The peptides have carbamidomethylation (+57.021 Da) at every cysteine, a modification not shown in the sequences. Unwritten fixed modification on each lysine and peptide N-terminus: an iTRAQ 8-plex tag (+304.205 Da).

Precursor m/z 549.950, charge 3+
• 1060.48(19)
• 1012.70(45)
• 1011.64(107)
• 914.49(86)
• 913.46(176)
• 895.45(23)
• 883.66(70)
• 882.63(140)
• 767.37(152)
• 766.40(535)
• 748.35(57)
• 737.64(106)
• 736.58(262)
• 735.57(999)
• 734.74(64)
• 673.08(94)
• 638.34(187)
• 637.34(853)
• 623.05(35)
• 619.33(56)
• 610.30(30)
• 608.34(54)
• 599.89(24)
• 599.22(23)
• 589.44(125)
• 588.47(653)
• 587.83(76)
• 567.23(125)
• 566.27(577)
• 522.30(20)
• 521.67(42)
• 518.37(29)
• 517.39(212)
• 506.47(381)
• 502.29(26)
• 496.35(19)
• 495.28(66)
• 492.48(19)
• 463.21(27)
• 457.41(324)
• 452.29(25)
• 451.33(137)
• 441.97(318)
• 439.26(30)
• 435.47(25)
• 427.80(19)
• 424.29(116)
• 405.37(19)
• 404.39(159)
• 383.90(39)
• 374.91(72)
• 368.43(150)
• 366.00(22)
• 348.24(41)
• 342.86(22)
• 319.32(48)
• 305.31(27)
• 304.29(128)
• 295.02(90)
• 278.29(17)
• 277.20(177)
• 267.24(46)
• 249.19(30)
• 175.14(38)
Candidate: VLAFFEADM(ox)ER (prob. 0.99)
Modifications: oxidation on M9 | Molecular formula: C67[13C]7H114N17[15N]O22S | Calculated mass: 1646.8281 Da | Share of listed intensity explained: 86% | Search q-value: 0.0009 | Protein: KIF-binding protein (Kifbp, Q4G074) | Order not fixed by the main ion series: none
Fragment ions: 175.14 [y1] | 295.02 [b3++] | 304.29 [y2] | 319.32 [y5++] | 368.43 [b4++] | 383.90 [y6++] | 404.39 [b1] | 405.37 [b1 iso1] | 441.97 [b5++] | 451.33 [y3] | 452.29 [y3 iso1] | 457.41 [y7++] | 506.47 [b6++] | 517.39 [b2] | 518.37 [b2 iso1] | 566.27 [y4] | 567.23 [y4 iso1] | 588.47 [b3] | 589.44 [b3 iso1] | 619.33 [y5-H2O] | 623.05 [y10++] | 637.34 [y5] | 638.34 [y5 iso1] | 673.08 [b9++] | 735.57 [b4] | 736.58 [b4 iso1] | 748.35 [y6-H2O] | 766.40 [y6] | 767.37 [y6 iso1] | 882.63 [b5] | 883.66 [b5 iso1] | 895.45 [y7-H2O] | 913.46 [y7] | 914.49 [y7 iso1] | 1011.64 [b6] | 1012.70 [b6 iso1] | 1060.48 [y8]

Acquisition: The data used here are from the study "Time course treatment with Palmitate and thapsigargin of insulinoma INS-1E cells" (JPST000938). The analysed material came from Rattus rattus. The sample was digested using trypsin. For these measurements the instrument was LTQ Orbitrap Velos and fragmentation was done by CID. MS2 resolution: low (0.5 m/z tolerance).